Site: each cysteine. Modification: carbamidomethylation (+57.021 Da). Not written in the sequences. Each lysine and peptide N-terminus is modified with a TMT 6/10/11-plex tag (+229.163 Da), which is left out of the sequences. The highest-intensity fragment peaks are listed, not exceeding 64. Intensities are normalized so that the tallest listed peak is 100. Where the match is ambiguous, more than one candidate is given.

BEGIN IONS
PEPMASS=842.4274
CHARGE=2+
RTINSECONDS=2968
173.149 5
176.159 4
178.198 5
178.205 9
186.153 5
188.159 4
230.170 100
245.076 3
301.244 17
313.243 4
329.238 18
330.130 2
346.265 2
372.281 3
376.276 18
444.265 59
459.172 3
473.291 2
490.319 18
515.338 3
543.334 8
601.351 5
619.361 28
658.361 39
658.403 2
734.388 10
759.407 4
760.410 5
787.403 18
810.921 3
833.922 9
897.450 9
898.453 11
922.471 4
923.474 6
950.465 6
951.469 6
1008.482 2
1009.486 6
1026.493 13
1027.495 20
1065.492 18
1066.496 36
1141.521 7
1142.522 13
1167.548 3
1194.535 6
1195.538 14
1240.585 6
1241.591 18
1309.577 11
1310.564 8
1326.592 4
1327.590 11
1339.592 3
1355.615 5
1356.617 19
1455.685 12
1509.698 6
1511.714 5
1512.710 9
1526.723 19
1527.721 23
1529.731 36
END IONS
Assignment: VDVDEYDENK
Match probability: 99%
Elemental formula: C67[13C]8H116N14[15N]2O27
Calculated monoisotopic mass: 1682.8405 Da
Intensity explained: 56%
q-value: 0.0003
Species: Mus musculus
Neutral mass: 1682.840 Da
Labelled peaks:
376.28	y(1)
490.32	y(2)
619.36	y(3)
734.39	y(4)
897.45	y(5)
1026.49	y(6)
1141.52	y(7)
1240.59	y(8)
1355.62	y(9)
329.24	b(1)
444.27	b(2)
543.33	b(3)
658.36	b(4)
787.40	b(5)
950.47	b(6)
1065.49	b(7)
1194.54	b(8)
473.29	y(2)-17
601.35	y(3)-18
1008.48	y(6)-18
301.24	a(1)
515.34	a(3)
759.41	a(5)
922.47	a(6)
833.92	p-17^2
245.08	int DE
330.13	int DVD
459.17	int DVDE
230.17	cleaved tag
951.47	b(6) iso1

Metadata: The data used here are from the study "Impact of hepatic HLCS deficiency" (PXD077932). This sample is of Mus musculus origin. The sample: run type: fraction series; material: liver; genotype: Hlcs floxed; time: 24 h fasted; tmt mix: eGFP-injected control and iCre-injected Hlcs liver knockout; fraction: 9. The enzyme used for digestion was trypsin. Acquisition: HCD on Orbitrap Fusion Lumos.